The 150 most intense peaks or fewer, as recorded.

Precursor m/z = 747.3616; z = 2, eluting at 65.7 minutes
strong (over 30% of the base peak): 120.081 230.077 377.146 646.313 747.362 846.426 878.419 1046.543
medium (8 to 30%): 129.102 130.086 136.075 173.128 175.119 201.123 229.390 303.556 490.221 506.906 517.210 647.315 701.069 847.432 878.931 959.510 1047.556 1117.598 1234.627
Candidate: DNFASIVTGVEEGR 99%
PTMs: none | Calculated monoisotopic mass: 1492.7158 Da | Error: -4.8 ppm | Bond coverage: 8 of 13 | Cleavage: one end was not made by the enzyme | Order not fixed by the main ion series: D1-N2, V7-T8, G9-V10, E11-G13
Peaks accounted for:
ion	m/z
y1	175.119
y4	490.221
y6	646.313
y8	846.426
y9	959.510
y10	1046.543
y11	1117.598
b2	230.077
b3	377.146
b5-H2O	517.210
prec++	747.362
int SI-CO	173.128
int SI	201.123
Imm-F	120.081
y6 M+1	647.315
y8 M+1	847.432

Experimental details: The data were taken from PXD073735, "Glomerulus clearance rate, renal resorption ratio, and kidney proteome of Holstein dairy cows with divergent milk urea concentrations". This sample is of Bos taurus origin. Sample conditions: strain: German Holstein; material: kidney cortex and medulla; medium: total mixed ration, 15% crude protein. Protein digestion was performed with trypsin. Spectra from Q Exactive HF.